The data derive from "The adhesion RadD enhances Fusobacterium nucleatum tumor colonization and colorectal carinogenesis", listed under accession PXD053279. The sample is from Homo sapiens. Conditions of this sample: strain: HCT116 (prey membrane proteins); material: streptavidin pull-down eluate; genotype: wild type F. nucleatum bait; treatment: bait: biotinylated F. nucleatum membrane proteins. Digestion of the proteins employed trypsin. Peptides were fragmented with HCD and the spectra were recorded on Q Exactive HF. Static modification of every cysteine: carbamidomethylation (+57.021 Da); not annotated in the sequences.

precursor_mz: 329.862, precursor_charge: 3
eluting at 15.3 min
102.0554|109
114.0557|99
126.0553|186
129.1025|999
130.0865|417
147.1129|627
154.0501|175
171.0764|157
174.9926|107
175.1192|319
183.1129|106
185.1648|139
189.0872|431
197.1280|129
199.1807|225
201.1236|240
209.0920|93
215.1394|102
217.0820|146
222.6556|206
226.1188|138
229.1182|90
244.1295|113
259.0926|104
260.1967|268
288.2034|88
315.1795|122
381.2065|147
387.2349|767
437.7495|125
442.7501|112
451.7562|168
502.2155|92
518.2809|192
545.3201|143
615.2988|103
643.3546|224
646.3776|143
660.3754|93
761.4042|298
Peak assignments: y1 +K = 147.1129; y2 +I = 260.1967; y7^2 = 437.7495; b5 = 615.2988; y1-18 = 129.1025; y1-17 = 130.0865; a2 = 215.1394; imm E = 102.0554
ID: LEKDEIIK
ID confidence: 0.98
Could also be: none found
Elemental formula: C44H78N10O15 | Share of listed intensity explained: 32% | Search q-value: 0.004 | Protein: Cytoskeleton-associated protein 5 (CKAP5, Q14008) | Protein positions: 1605-1612 | Taxon: Homo sapiens | Order not fixed by the main ion series: E2-E5